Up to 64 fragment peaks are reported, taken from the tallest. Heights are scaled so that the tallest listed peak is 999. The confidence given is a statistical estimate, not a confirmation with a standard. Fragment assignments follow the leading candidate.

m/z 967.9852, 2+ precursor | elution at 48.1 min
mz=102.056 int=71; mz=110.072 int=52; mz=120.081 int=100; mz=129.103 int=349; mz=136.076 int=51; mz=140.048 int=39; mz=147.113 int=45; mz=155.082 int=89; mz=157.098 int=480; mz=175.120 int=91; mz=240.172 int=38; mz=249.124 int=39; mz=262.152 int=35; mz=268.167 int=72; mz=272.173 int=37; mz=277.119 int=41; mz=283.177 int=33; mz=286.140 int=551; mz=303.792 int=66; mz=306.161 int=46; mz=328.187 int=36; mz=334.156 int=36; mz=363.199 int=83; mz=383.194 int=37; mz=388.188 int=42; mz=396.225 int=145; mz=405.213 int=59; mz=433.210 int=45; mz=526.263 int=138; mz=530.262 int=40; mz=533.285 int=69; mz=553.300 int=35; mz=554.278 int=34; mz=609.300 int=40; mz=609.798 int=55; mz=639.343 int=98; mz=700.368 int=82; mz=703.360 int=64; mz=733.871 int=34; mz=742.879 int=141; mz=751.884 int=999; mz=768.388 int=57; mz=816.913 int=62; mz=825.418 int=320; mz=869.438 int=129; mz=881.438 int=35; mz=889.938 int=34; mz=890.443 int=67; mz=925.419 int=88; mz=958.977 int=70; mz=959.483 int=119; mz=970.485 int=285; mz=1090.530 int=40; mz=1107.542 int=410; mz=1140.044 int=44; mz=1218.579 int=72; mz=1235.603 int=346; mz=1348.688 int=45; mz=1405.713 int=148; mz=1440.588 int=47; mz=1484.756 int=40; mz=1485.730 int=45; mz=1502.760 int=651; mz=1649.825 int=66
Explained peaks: imm(E) at 102.056; imm(H) at 110.072; imm(F) at 120.081; a2 at 129.103; imm(Y) at 136.076; PG internal at 155.082; b2 at 157.098; y1 at 175.120; EF-CO internal at 249.124; y2 at 262.152; PGI internal at 268.167; EF internal at 277.119; b3 at 286.140; y3 at 363.199; PGIQ internal at 396.225; a4 at 405.213; b4 at 433.210; y4 at 526.263; b5 at 530.262; PGIQH internal at 533.285; y9^2 at 554.278; y10-H2O^2 at 609.300; y10-NH3^2 at 609.798; y5 at 639.343; b7 at 700.368; y12^2 at 703.360; y13-H2O^2 at 742.879; y13^2 at 751.884; y6 at 768.388; y14-NH3^2 at 816.913; y14^2 at 825.418; y7 at 869.438; y15^2 at 889.938; y15^2+i at 890.443; precursor-H2O^2 at 958.977; precursor-H2O^2+i at 959.483; y8 at 970.485; y9 at 1107.542; y10-NH3 at 1218.579; y10 at 1235.603; y11 at 1348.688; y12 at 1405.713; y13-H2O at 1484.756; y13-NH3 at 1485.730; y13 at 1502.760; y14 at 1649.825
Call: GVEFPGIQHTTEIYTSR - very strong, 99%
Modifications: none; Molecular formula: C86H131N23O28; Theoretical neutral mass: 1933.9534 Da; Mass error: +1.3 ppm; Share of listed intensity explained: 90%; Backbone bonds with an ion: 15 of 16

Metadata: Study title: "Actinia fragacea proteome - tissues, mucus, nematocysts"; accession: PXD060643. This one is from Actinia fragacea. Digested with trypsin. The peptide ions were fragmented by HCD; the mass spectrometer was Q Exactive HF.